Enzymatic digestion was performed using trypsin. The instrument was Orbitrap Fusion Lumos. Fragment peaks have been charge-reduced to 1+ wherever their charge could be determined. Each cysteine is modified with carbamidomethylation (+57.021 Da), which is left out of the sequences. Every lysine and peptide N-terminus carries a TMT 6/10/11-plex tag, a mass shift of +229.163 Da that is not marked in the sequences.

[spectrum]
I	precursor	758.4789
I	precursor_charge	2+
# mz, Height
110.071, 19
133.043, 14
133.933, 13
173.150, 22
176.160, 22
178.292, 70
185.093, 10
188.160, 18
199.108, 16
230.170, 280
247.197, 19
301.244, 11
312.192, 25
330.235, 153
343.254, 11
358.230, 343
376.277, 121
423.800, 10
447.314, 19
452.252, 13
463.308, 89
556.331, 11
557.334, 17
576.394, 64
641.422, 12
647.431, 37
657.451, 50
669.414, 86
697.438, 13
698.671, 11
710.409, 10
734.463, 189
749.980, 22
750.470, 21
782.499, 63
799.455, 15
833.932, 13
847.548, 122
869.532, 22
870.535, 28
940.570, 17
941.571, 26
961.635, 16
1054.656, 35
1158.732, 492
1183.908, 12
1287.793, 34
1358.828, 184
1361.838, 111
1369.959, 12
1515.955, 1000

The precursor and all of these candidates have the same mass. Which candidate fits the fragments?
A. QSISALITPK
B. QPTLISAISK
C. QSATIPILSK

Option: B; peptide: QPTLISAISK.

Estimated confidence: 99%
Assigned peaks: 1515.955 (p) | 1158.732 (y9) | 358.230 (b1) | 230.170 (cleaved tag) | 734.463 (y5) | 330.235 (a1) | 847.548 (y6) | 376.277 (y1) | 463.308 (y2) | 669.414 (b4) | 576.394 (y3) | 782.499 (b5) | 647.431 (y4) | 312.192 (internal-PTL) | 869.532 (b6) | 940.570 (b7) | 199.108 (internal-PT) | 641.422 (a4) | 556.331 (b3)